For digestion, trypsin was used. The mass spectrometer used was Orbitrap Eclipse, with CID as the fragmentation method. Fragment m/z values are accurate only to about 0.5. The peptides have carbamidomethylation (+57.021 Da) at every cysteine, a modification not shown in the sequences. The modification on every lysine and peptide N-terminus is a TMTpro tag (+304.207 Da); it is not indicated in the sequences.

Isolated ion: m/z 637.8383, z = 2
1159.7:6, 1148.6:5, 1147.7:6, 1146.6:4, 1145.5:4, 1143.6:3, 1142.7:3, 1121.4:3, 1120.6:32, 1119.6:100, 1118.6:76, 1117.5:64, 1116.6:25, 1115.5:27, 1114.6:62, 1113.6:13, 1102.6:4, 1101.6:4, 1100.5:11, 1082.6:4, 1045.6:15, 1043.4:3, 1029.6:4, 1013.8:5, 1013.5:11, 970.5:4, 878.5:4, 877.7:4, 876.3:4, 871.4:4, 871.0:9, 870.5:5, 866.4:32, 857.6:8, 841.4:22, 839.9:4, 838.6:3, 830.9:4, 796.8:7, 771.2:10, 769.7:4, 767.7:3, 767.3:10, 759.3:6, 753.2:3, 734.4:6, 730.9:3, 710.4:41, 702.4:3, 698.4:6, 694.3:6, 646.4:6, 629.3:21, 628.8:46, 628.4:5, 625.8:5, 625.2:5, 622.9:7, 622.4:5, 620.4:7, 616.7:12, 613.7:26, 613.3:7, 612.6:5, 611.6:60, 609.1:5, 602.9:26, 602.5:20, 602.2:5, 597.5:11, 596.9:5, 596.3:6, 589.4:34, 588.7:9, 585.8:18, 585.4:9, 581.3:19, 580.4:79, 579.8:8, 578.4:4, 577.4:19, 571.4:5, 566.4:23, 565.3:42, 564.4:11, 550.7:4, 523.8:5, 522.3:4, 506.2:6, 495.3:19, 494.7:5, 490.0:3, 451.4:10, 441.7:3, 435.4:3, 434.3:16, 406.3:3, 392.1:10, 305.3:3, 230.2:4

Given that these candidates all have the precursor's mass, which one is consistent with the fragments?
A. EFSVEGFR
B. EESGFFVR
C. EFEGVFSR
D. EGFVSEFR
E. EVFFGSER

Best fit: C
Per candidate, the matched b and y ions number 6 for A, 4 for B, 10 for C, 4 for D and 3 for E.

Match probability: 99%
Peaks accounted for: 392.1 (y3-17), 406.3 (a1), 434.3 (b1), 435.4 (b1 iso1), 564.4 (b2-17), 565.3 (y5), 581.3 (b2), 628.8 (precursor-18^2), 694.3 (y6), 710.4 (b3), 767.3 (b4), 841.4 (y7), 866.4 (b5), 1013.5 (b6), 1082.6 (b7-18), 1100.5 (b7), 1101.6 (b7 iso1)